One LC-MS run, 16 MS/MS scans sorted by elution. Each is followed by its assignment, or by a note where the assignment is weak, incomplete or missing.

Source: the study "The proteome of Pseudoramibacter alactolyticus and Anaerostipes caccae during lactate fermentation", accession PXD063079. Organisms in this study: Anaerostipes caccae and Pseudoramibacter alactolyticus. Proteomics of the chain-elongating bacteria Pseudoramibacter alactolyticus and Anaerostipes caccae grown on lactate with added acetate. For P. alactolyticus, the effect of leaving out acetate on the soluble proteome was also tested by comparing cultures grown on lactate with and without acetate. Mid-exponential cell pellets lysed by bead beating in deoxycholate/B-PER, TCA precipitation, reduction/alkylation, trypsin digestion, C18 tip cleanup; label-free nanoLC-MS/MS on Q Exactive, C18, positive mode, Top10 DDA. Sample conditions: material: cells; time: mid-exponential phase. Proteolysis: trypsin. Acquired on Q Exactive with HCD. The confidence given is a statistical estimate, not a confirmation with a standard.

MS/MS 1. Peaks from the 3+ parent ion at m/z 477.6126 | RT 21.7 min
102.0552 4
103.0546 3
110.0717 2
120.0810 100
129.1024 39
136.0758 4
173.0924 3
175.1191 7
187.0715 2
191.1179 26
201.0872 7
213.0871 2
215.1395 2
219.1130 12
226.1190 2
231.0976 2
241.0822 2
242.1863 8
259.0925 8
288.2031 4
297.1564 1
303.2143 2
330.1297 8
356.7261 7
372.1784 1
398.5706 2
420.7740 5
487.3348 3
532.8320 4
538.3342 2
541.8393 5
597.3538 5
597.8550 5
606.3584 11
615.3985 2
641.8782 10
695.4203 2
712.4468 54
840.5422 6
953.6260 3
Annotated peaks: 175.1191: y1 +R, 303.2143: y2 +K, 487.3348: y4 +AL, 615.3985: y5 +Q, 712.4468: y6 +P, 356.7261: y6++, 840.5422: y7 +K, 420.7740: y7++, 953.6260: y8 +L, 541.8393: y9++ +E, 606.3584: y10++ +E, 641.8782: y11++ +A, 219.1130: b2 +FA, 695.4203: y6-NH3, 532.8320: y9-H2O++, 597.3538: y10-H2O++, 191.1179: a2, 173.0924: internal AE-CO, 201.0872: internal AE, 226.1190: internal PQ, 231.0976: internal EE-CO, 241.0822: internal EE-H2O, 242.1863: internal LK, 259.0925: internal EE, 297.1564: internal PQA, 330.1297: internal AEE, 372.1784: internal EEL, 538.3342: internal PQALK, 102.0552: imm E, 120.0810: imm F, 597.8550: y10-H2O++ 13C
Hits:
1. FAEELKPQALKR selected as M+1 (firm)
Mods: none
Formula: C65H108N18O18
Order not shown by the fragments: A9-L10

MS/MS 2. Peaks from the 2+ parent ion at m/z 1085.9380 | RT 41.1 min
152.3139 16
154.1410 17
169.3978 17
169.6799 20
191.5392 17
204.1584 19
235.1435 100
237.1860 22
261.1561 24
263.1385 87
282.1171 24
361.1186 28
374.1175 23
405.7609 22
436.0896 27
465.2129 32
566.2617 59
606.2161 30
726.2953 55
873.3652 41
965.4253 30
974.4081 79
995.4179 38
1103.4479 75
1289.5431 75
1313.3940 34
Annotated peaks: 261.1561: y2 +NK, 465.2129: y4 +GM(ox), 566.2617: y5 +T, 726.2953: y6 +C(cam), 873.3652: y7 +F, 974.4081: y8 +T, 1103.4479: y9 +E, 1289.5431: y10 +W, 263.1385: b2 +YV, 606.2161: b5-NH3, 235.1435: a2, 361.1186: internal MND, 374.1175: internal DEE
Hits:
1. YVMNDEEWETFC(cam)TGM(ox)NK selected as M+1 (firm)
Mods: carbamidomethylation on C12 and oxidation on M15
Formula: C92H132N22O33S3
Order not shown by the fragments: Y1-V2, M3-E7, G14-M15, N16-K17

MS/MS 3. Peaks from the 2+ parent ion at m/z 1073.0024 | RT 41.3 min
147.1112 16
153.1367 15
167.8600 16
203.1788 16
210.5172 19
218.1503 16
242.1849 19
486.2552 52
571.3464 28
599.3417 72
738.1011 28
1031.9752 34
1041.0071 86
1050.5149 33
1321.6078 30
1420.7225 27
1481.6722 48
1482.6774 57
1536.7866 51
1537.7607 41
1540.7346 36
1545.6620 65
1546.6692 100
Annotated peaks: 147.1112: y1 +K, 218.1503: y2 +A, 1545.6620: y12, 242.1849: b2 +LK, 486.2552: b4 +ED, 599.3417: b5 +L, 1481.6722: y12-CH4SO, 571.3464: a5, 1482.6774: y12-CH4SO 13C, 1546.6692: y12 13C
Hits:
1. LKEDLPDC(cam)YEQFM(ox)QIAK selected as M+1 (tentative)
2. LKEDLPDC(cam)YEQFM(ox)Q(deam)IAK (speculative)
3. LKEDLPDC(cam)YEQ(deam)FM(ox)QIAK (speculative)

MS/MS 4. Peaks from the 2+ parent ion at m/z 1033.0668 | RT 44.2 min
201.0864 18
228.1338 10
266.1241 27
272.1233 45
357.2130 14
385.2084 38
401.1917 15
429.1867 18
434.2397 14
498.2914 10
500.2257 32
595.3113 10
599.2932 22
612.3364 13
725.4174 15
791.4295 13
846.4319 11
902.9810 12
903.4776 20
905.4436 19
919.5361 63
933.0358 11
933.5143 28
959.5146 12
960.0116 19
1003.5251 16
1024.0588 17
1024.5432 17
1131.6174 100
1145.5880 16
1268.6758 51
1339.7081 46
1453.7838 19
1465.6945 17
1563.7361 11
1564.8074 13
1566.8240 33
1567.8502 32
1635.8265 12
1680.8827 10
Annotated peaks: 919.5361: y7, 1131.6174: y9 +PD, 1268.6758: y10 +H, 1339.7081: y11 +A, 1566.8240: y13 +NI, 201.0864: b2 +AE, 272.1233: b3 +A, 385.2084: b4 +L, 498.2914: b5 +I, 612.3364: b6 +N, 725.4174: b7 +I, 933.5143: b9 +AH, 1145.5880: b11 +PD, 846.4319: b15++, 902.9810: b16++ +L, 959.5146: b17++ +I, 595.3113: b6-NH3, 357.2130: a4, 1024.0588: parent-NH3++, 228.1338: internal IN, 903.4776: b16++ 13C, 960.0116: b17++ 13C
Hits:
1. AEALINIAHPDFRDQLIK selected as M+1 (firm)
Mods: none
Formula: C93H150N26O27
Order not shown by the fragments: A1-E2, P10-D11, F12-Q15

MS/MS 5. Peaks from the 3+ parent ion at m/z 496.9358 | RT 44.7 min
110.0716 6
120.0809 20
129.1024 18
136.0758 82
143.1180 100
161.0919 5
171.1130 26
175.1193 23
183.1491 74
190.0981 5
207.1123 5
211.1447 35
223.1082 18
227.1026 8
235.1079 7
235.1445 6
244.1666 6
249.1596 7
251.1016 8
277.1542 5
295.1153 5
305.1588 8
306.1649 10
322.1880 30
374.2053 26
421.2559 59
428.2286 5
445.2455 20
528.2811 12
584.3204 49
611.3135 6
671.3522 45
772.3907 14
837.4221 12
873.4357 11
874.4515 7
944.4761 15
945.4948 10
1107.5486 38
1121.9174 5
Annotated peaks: 175.1193: y1 +R, 322.1880: y2 +F, 421.2559: y3 +V, 584.3204: y4 +Y, 671.3522: y5 +S, 944.4761: y8 +ATT, 1107.5486: y9 +Y, 171.1130: b2 +AV, 305.1588: y2-NH3, 143.1180: a2, 183.1491: internal PI-CO, 207.1123: internal YA-CO, 211.1447: internal PI, 223.1082: internal SY-CO, 235.1079: internal YA, 249.1596: internal IY-CO, 251.1016: internal SY, 277.1542: internal IY, 374.2053: internal PIY, 445.2455: internal PIYA, 120.0809: imm F, 136.0758: imm Y
Hits:
1. AVPIYATTSYVFR selected as M+1 (firm)
Mods: none
Formula: C71H106N16O19
Order not shown by the fragments: A1-V2, P3-I4, A6-T8

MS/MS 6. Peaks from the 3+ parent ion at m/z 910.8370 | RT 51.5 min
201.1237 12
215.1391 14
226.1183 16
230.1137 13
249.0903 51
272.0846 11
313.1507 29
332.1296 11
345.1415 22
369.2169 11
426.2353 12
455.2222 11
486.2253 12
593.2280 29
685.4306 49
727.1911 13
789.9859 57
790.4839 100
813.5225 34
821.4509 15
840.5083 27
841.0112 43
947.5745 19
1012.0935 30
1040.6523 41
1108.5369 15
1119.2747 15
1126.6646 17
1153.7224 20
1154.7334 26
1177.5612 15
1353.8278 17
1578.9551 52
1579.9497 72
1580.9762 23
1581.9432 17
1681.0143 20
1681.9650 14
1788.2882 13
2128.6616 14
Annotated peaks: 685.4306: y7, 813.5225: y8 +K, 1040.6523: y10 +NI, 1153.7224: y11 +I, 1353.8278: y13 +SL, 1578.9551: y15 +PQ, 789.9859: y15++, 840.5083: y16++ +T, 947.5745: y18++ +TI, 1012.0935: y19++ +E, 249.0903: b2 +M(ox)T, 593.2280: b5 +TQD, 332.1296: b3-H2O, 201.1237: internal SL, 215.1391: internal TI, 226.1183: internal PQ, 230.1137: internal TQ, 313.1507: internal PQS, 345.1415: internal TQD, 369.2169: internal PVTA, 426.2353: internal PQSL, 790.4839: y15++ 13C, 841.0112: y16++ 13C, 1154.7334: y11 13C, 1579.9497: y15 13C
Hits:
1. M(ox)TTQDIETITPQSLINIKPVTAAVK selected as M+2 (good)
Mods: oxidation on M1
Formula: C119H206N30O40S
Order not shown by the fragments: M1-T2, T3-D5, T8-I9, P11-Q12, S13-L14, N16-I17, P19-K25

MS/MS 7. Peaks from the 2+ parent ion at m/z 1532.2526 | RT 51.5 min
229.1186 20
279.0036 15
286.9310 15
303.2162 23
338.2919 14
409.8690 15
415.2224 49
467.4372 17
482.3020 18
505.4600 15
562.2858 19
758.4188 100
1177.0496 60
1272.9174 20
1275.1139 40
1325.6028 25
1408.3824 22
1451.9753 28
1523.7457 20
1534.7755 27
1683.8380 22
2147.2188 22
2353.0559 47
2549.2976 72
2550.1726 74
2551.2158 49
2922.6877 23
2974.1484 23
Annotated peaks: 303.2162: y2 +RK, 562.2858: y5 +SGD, 758.4188: y7 +PV, 1683.8380: y15, 2353.0559: y21, 1177.0496: y21++, 1275.1139: y23++ +PV, 415.2224: b4, 229.1186: internal VE
Hits:
1. SVVEVPVPAEWADC(cam)GEESLLHPVSGDRK selected as M+1 (good)
Mods: carbamidomethylation on C14
Formula: C133H208N36O45S
Order not shown by the fragments: S1-E4, P6-V7, P8-D13, C14-H21, P22-V23, S24-D26, R27-K28

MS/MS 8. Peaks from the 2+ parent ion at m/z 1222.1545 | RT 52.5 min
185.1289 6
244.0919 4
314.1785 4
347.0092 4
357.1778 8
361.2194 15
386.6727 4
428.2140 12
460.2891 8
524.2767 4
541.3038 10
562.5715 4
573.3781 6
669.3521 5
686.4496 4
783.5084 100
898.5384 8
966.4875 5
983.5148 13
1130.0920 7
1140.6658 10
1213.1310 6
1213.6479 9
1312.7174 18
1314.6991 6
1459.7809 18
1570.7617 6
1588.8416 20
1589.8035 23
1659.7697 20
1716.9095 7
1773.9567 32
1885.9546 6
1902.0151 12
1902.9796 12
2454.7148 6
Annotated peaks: 361.2194: y3 +SVR, 460.2891: y4 +V, 573.3781: y5 +L, 686.4496: y6 +L, 783.5084: y7 +P, 898.5384: y8 +D, 1140.6658: y10 +LE, 1312.7174: y12 +GD, 1459.7809: y13 +F, 1588.8416: y14 +E, 1716.9095: y15 +K, 1773.9567: y16 +G, 1902.0151: y17 +Q, 185.1289: b2 +AL, 428.2140: b4 +EN, 541.3038: b5 +I, 669.3521: b6 +Q, 983.5148: b9 +GKE, 1659.7697: b15, 524.2767: b5-NH3, 966.4875: b9-NH3, 1213.1310: parent-NH3++, 244.0919: internal EN, 357.1778: internal LEN
Hits:
1. ALENIQGKEFGDLEDPLLVSVR selected as M+1 (firm)
Mods: none
Formula: C108H176N28O36
Order not shown by the fragments: A1-L2, E3-N4, G11-D12, L13-E14, S20-R22

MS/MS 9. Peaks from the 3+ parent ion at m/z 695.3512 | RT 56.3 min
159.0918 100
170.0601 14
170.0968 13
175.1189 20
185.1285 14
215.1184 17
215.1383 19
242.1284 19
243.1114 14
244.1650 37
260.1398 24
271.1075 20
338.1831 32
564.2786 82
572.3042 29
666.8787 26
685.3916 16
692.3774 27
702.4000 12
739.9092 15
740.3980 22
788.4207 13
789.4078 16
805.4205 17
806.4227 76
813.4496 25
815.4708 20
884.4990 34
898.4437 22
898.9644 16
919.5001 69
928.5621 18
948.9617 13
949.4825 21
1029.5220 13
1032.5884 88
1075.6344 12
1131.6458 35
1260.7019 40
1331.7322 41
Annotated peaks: 175.1189: y1 +R, 338.1831: y2 +Y, 564.2786: y4 +PE, 692.3774: y5 +K, 806.4227: y6 +N, 919.5001: y7 +L, 1032.5884: y8 +L, 1131.6458: y9 +V, 1260.7019: y10 +E, 1331.7322: y11 +A, 739.9092: y12++ +F, 805.4205: y13++ +M, 898.4437: y15++ +GE, 948.9617: y16++ +T, 788.4207: y6-H2O, 260.1398: a2, 159.0918: imm W
Hits:
1. WTGEMFAEVLLNKPEYR selected as M+1 (firm)
Mods: none
Formula: C96H143N23O27S
Order not shown by the fragments: G3-E4, P14-E15

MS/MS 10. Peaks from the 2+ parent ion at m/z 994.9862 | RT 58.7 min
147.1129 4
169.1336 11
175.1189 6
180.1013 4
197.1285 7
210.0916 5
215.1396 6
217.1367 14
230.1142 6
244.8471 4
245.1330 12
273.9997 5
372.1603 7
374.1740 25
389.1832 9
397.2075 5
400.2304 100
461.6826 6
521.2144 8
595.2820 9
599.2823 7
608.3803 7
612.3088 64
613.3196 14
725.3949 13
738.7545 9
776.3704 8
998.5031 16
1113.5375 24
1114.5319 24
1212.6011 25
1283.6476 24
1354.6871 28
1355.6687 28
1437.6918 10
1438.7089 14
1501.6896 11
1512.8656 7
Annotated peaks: 175.1189: y1 +R, 400.2304: y3 +PQ, 612.3088: y5 +PD, 725.3949: y6 +I, 998.5031: y8 +SW, 1113.5375: y9 +D, 1212.6011: y10 +V, 1283.6476: y11 +A, 1354.6871: y12 +A, 1501.6896: y13 +M(ox), 245.1330: b2 +IM, 374.1740: b3 +E, 776.3704: b7, 595.2820: y5-NH3, 217.1367: a2, 389.1832: internal M(ox)AAV, 1114.5319: y9 13C
Hits:
1. IMELM(ox)AAVDSWIPDPQR selected as M+1 (firm)
Mods: oxidation on M5
Formula: C87H138N22O27S2
Order not shown by the fragments: I1-M2, S10-W11, P13-D14, P15-Q16

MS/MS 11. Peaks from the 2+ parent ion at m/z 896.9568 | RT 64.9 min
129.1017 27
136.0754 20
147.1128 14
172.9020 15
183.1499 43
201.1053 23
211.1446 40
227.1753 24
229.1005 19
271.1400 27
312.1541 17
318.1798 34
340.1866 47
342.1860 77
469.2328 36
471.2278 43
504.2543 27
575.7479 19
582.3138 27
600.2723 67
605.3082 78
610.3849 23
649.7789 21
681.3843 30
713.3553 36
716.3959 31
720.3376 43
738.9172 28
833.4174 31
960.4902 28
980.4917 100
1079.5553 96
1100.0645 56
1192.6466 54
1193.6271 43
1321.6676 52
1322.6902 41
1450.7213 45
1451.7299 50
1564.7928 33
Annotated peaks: 147.1128: y1 +K, 318.1798: y3 +GN, 504.2543: y4 +W, 605.3082: y5 +T, 720.3376: y6 +D, 833.4174: y7 +L, 980.4917: y8 +F, 1079.5553: y9 +V, 1192.6466: y10 +I, 1321.6676: y11 +E, 1450.7213: y12 +E, 229.1005: b2 +MP, 342.1860: b3 +L, 471.2278: b4 +E, 600.2723: b5 +E, 713.3553: b6 +I, 129.1017: y1-H2O, 201.1053: a2, 183.1499: internal PL-CO, 211.1446: internal PL, 340.1866: internal PLE, 469.2328: internal PLEE, 582.3138: internal PLEEI, 681.3843: internal PLEEIV, 1451.7299: y12 13C
Hits:
1. MPLEEIVFLDTWGNK selected as M+1 (firm)
Mods: none
Formula: C83H126N18O24S
Order not shown by the fragments: M1-P2, G13-N14

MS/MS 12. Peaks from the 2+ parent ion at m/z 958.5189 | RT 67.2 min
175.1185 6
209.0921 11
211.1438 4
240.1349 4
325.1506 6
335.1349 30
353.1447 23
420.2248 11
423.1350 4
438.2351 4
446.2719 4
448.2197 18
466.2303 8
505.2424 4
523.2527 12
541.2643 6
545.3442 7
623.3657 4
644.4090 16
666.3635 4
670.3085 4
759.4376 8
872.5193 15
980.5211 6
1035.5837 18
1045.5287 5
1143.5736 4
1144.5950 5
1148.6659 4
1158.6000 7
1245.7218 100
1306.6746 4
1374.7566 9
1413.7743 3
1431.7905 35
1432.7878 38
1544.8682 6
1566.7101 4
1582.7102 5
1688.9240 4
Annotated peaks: 175.1185: y1 +R, 446.2719: y4 +SAL, 545.3442: y5 +V, 644.4090: y6 +V, 759.4376: y7 +D, 872.5193: y8 +L, 1035.5837: y9 +Y, 1148.6659: y10 +L, 1245.7218: y11 +P, 623.3657: y11++, 1374.7566: y12 +E, 1431.7905: y13 +G, 1544.8682: y14 +L, 1688.9240: y16 +GS, 541.2643: b6, 670.3085: b7 +E, 1413.7743: y13-H2O, 209.0921: b2-H2O, 353.1447: b4-H2O, 466.2303: b5-H2O, 523.2527: b6-H2O, 211.1438: internal PL, 1432.7878: y13 13C
Hits:
1. EPGSLGEPLYLDVVSALR selected as M+1 (firm)
Mods: none
Formula: C86H139N21O28
Order not shown by the fragments: E1-P2, G3-S4, S15-L17

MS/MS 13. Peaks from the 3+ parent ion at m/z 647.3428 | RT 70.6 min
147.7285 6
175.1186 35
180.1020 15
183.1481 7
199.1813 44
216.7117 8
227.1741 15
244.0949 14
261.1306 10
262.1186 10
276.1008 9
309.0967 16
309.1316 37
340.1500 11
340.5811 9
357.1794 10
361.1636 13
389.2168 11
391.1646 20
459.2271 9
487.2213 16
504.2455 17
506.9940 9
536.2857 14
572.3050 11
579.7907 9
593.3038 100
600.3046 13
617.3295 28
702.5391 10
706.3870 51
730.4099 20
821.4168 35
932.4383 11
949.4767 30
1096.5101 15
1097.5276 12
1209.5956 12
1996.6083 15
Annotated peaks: 175.1186: y1 +R, 389.2168: y3 +VD, 536.2857: y4 +F, 593.3038: y5 +G, 706.3870: y6 +L, 821.4168: y7 +D, 949.4767: y8 +Q, 1096.5101: y9 +M(ox), 1209.5956: y10 +I, 227.1741: b2 +IL, 617.3295: b5 +FNE, 730.4099: b6 +I, 932.4383: y8-NH3, 600.3046: b5-NH3, 199.1813: a2, 244.0949: internal NE, 262.1186: internal FN, 276.1008: internal M(ox)Q, 357.1794: internal NEI, 391.1646: internal FNE, 504.2455: internal LFNE
Hits:
1. ILFNEIIM(ox)QDLGFVDR selected as M+1 (firm)
Mods: oxidation on M8
Formula: C88H139N21O26S
Order not shown by the fragments: F3-E5, V14-D15

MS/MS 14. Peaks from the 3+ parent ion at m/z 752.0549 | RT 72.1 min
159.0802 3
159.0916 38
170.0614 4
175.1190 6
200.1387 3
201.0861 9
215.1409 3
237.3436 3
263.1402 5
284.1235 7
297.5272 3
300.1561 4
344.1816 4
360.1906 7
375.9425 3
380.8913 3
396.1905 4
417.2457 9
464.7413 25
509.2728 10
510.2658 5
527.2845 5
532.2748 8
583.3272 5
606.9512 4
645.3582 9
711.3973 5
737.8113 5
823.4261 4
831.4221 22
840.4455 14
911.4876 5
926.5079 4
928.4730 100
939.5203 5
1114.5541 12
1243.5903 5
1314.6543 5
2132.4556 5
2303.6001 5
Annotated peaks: 175.1190: y1 +R, 417.2457: y3 +LE, 532.2748: y4 +D, 645.3582: y5 +I, 831.4221: y7 +GE, 928.4730: y8 +P, 464.7413: y8++, 1114.5541: y9 +W, 1243.5903: y10 +E, 201.0861: b2 +EA, 300.1561: b3 +V, 527.2845: b5 +NI, 711.3973: b7 +LA, 840.4455: b8 +E, 939.5203: b9 +V, 396.1905: b4-H2O, 509.2728: b5-H2O, 823.4261: b8-NH3, 284.1235: internal PGE, 159.0916: imm W
Hits:
1. EAVNILAEVAEWPGEIDLER selected as M+1 (firm)
Mods: none
Formula: C100H157N25O34
Order not shown by the fragments: E1-A2, N4-I5, L6-A7, G14-E15, L18-E19

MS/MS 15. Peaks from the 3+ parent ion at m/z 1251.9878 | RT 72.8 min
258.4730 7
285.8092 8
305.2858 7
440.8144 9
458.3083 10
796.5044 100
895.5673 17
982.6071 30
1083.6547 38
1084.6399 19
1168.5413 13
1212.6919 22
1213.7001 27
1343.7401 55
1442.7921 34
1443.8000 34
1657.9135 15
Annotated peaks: 458.3083: y4, 796.5044: y7 +PQI, 895.5673: y8 +V, 982.6071: y9 +S, 1083.6547: y10 +T, 1212.6919: y11 +E, 1343.7401: y12 +M, 1442.7921: y13 +V, 1213.7001: y11 13C, 1443.8000: y13 13C
Hits:
1. TEDGKIVYTC(cam)PLYGGTVLQDVVMETSVPQIAVLR selected as M+2 (tentative)

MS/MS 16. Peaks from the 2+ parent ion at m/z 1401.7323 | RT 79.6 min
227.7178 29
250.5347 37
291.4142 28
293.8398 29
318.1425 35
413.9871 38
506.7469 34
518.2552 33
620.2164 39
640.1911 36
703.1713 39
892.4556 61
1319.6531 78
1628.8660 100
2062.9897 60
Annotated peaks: 892.4556: y8, 1319.6531: y13, 1628.8660: y16 +PLV, 2062.9897: y20
Hits:
1. QIGLTIIGM(ox)DDPLVGGVVDAFEAEGLR selected as M+1 (tentative)